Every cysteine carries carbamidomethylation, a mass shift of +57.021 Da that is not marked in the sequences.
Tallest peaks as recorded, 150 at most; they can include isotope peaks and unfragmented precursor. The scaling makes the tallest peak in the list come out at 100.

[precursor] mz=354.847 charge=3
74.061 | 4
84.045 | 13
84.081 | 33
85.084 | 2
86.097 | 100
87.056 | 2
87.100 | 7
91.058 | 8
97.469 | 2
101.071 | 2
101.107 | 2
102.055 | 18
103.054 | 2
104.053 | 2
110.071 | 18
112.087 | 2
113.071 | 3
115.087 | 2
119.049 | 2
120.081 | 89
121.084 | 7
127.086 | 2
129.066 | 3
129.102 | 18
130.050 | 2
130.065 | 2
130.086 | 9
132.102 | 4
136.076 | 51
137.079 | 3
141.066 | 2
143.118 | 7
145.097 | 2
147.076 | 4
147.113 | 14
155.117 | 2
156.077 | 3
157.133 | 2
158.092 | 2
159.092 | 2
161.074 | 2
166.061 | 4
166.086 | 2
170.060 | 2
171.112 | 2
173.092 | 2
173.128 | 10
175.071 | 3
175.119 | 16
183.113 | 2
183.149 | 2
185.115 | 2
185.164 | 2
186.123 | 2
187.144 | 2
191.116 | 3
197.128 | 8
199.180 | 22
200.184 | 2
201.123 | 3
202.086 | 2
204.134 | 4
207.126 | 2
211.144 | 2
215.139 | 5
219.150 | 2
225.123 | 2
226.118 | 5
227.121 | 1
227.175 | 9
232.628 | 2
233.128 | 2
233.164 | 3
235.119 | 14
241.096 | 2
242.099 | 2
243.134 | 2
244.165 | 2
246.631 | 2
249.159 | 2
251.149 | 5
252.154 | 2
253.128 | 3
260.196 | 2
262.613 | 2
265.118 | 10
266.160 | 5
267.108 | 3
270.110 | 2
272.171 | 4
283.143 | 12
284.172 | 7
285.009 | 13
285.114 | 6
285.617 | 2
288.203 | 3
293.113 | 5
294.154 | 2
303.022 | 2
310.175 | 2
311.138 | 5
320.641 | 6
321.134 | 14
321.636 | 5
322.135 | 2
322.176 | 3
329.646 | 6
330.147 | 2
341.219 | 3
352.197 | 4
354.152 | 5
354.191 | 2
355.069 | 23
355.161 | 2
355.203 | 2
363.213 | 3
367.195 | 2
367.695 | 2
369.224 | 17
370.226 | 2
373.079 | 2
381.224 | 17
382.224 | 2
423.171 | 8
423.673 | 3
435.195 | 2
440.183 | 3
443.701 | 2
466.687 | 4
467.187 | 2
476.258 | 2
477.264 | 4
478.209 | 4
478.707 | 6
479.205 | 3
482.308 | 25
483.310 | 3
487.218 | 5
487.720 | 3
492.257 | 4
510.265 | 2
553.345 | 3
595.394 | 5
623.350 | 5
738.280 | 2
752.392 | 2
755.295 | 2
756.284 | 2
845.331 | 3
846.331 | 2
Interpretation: FYELEPHK, 0.50
Measured neutral mass: 1061.519 Da
Fragment assignments: 86.097 (L/I immonium); 120.081 (F immonium); 136.076 (Y immonium); 84.081 (K-NH3 immonium); 102.055 (E immonium); 129.102 (y1-H2O); 110.071 (H immonium); 381.224 (y3); 235.119 (internal PH); 147.113 (y1); 84.045 (E-H2O immonium); 283.143 (a2); 265.118 (internal YE-CO); 130.086 (y1-NH3); 87.100 (L/I immonium+i); 121.084 (F immonium+i); 284.172 (y2); 266.160 (y2-H2O); 293.113 (internal YE); 311.138 (b2); 215.139 (internal EL-CO); 623.350 (y5); 74.061 (y1²⁺); 492.257 (y4-H2O); 363.213 (y3-H2O); 440.183 (b3); 137.079 (Y immonium+i); 191.116 (y3²⁺); 382.224 (y3+i); 225.123 (internal EL-H2O); 752.392 (y6); 207.126 (internal PH-CO); 246.631 (y4-H2O²⁺); 243.134 (internal EL); 101.107 (K immonium); 510.265 (y4); 85.084 (K-NH3 immonium+i)

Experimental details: Source organism: Mus musculus. Sample conditions: genotype: wild type. The enzyme used for digestion was trypsin. Precursors were fragmented using HCD; instrument: Q Exactive Plus.